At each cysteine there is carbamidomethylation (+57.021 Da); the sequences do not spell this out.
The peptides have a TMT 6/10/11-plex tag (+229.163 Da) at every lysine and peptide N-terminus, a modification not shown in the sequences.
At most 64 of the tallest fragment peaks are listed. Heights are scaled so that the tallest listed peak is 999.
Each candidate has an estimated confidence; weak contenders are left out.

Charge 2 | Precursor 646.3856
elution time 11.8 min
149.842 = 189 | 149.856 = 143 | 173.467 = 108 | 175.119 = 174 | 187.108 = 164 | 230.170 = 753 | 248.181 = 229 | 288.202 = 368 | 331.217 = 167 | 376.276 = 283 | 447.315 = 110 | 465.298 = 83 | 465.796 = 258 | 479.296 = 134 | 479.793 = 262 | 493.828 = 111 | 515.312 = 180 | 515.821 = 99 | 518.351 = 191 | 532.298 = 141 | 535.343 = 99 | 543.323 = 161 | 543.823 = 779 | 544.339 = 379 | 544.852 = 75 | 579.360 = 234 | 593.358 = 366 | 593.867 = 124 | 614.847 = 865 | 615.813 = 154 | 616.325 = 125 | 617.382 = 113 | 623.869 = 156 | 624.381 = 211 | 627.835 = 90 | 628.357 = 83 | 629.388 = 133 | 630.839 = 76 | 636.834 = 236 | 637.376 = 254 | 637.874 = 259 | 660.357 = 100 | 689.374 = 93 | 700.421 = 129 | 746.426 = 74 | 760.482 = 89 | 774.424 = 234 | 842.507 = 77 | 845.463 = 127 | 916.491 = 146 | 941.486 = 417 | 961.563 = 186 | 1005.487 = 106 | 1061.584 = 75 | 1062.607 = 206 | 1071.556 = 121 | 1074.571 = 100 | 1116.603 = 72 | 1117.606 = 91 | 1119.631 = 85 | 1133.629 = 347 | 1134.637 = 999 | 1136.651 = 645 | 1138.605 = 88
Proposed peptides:
1. TSNIEAAK | high, 98%
Formula: C50[13C]8H100N12[15N]2O18
Error: +1.3 ppm
Intensity explained: 24%
Bond coverage: 5 of 7
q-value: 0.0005
Protein match: T-complex protein 1 subunit delta (CHLRE_05g234639v5, A0A2K3DSK9)
Protein positions: 21-28
Protein's organism: Chlamydomonas reinhardtii
Precursor neutral mass: 1290.757 Da
Residues the ladder does not order: S2-N3, I4-E5
Marked peaks: y(1) 376.276, y(2) 447.315, y(3) 518.351, y(5) 760.482, y(7) 961.563, b(1) 331.217, b(3) 532.298, b(5) 774.424, b(6) 845.463, b(7) 916.491, y(4)-H2O 629.388, b(4)-NH3 628.357, a(5) 746.426, p-H2O++ 637.376, p-NH3++ 637.874, whole tag 230.170

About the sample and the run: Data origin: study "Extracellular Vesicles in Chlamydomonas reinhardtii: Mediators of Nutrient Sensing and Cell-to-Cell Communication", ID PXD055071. Species: Chlamydomonas reinhardtii. Sample details: material: extracellular vesicles from culture medium. The digesting enzyme was trypsin. Acquisition: HCD on Orbitrap Fusion.